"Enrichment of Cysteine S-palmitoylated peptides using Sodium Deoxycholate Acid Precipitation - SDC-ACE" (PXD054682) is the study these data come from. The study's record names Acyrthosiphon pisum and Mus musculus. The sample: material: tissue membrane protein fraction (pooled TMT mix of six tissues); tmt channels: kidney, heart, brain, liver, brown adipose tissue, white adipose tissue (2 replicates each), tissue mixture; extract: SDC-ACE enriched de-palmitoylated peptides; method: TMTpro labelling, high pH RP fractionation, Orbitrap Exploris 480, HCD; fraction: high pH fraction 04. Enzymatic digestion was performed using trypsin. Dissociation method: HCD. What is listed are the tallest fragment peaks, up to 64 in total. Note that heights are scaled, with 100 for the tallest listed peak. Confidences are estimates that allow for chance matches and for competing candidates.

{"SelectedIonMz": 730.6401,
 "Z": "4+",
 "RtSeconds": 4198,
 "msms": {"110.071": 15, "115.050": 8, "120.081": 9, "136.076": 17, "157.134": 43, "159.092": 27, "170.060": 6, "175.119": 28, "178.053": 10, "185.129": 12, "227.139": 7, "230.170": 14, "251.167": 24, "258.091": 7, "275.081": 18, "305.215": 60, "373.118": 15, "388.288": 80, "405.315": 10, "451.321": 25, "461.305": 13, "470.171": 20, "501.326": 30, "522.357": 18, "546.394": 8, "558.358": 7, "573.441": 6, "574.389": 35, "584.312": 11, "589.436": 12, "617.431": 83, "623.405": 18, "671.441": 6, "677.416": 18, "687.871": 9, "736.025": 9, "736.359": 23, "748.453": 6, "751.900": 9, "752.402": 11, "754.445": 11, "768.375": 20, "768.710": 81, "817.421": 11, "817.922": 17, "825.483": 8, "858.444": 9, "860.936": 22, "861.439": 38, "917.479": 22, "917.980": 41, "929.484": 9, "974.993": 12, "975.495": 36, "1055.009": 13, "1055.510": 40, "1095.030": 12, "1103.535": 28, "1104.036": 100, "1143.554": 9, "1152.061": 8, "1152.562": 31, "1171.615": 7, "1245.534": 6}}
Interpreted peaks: 175.119 y1 +R | 501.326 y4 +GIR | 251.167 y4++ | 687.871 y13++ | 751.900 y14++ +Q | 817.421 y15++ +M | 860.936 y16++ +S | 917.479 y17++ +L | 974.993 y18++ +D | 1055.009 y19++ +C[Carbamidomethyl] | 1103.535 y20++ +P | 736.025 y20+++ | 1152.061 y21++ +P | 768.375 y21+++ | 185.129 b2 +AL | 617.431 b3 +K[TMTpro] | 858.444 y8-NH3 | 929.484 y9-NH3 | 1171.615 y11-NH3 | 1095.030 y20-NH3++ | 1143.554 y21-NH3++ | 157.134 a2 | 589.436 a3 | 373.118 int(PC[Carbamidomethyl]D) | 470.171 int(PPC[Carbamidomethyl]D) | 305.215 cleaved tag | 736.359 y20+++ isotope | 752.402 y14++ isotope | 817.922 y15++ isotope | 861.439 y16++ isotope | 917.980 y17++ isotope
Sequence: ALK[TMTpro]PPC[Carbamidomethyl]DLSMQSVEIAGTTDGIRR
Confidence in the match: almost certain
Modifications: a TMTpro tag on K3 and carbamidomethylation on C6
Chemical formula: C117[13C]7H212N34[15N]2O40S2
Theoretical neutral mass: 2918.5279 Da
Mass error: +1.2 ppm
Share of listed intensity explained: 48%
Bonds covered: 12 of 23
Neutral mass: 2918.531 Da